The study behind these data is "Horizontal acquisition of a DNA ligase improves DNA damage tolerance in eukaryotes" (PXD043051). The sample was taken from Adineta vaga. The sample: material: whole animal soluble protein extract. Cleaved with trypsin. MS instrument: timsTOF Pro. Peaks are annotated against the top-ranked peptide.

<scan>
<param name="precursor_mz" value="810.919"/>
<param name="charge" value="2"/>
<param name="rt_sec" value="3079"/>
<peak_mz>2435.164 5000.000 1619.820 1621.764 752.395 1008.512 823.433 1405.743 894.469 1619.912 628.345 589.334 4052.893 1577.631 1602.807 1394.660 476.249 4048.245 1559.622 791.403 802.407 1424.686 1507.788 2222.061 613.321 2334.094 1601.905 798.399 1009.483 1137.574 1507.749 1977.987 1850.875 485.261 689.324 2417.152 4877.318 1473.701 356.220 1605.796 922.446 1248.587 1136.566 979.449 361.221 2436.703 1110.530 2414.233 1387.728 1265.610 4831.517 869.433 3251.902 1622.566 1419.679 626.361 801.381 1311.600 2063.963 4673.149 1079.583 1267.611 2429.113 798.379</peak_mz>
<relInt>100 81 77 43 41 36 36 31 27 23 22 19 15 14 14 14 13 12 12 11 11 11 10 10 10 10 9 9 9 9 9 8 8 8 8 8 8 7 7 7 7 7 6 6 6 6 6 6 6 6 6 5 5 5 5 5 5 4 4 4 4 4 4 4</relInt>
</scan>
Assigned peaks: 361.22 = y3 | 476.25 = y4 | 589.33 = y5 | 752.40 = y6 | 823.43 = y7 | 894.47 = y8 | 1008.51 = y9 | 1136.57 = y10 | 1265.61 = y11 | 1394.66 = y12 | 1507.75 = y13 | 356.22 = b3 | 485.26 = b4 | 613.32 = b5 | 798.40 = b7 | 869.43 = b8 | 1248.59 = y11-17 | 689.32 = y12-17(2+) | 802.41 = parent-17(2+)
Sequence: LLEEQNAAYLDSVR - secure
Chemical formula: C70H113N19O25 | Calculated monoisotopic mass: 1619.8155 Da | Share of listed intensity explained: 29% | Bond coverage: 11 of 13 | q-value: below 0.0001 | Measured neutral mass: 1619.823 Da | Residues the ladder does not order: S12-R14